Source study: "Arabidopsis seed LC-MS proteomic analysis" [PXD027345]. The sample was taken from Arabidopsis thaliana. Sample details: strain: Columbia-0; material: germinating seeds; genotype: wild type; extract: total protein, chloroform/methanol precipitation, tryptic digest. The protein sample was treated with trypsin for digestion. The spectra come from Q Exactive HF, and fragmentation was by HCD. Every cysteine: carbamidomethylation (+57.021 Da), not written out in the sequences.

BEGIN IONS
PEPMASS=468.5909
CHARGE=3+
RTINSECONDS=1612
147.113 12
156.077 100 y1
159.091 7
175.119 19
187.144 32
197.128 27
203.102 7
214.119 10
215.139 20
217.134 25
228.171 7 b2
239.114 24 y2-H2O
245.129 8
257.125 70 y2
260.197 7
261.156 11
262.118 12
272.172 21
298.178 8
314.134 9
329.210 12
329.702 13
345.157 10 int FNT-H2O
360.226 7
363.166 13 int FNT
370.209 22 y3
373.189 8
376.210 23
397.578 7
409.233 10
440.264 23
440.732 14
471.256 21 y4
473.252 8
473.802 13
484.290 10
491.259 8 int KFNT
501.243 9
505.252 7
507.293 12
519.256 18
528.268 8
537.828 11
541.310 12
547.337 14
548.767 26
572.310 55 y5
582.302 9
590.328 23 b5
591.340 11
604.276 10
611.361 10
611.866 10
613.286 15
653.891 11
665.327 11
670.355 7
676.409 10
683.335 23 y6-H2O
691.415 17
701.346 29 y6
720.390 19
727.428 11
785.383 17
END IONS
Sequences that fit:
* VKFNTLETTLTH: 99%
Elemental formula: C63H102N16O20
Monoisotopic mass: 1402.7456 Da
Residues whose order the peaks leave open: V1-K2, F3-T5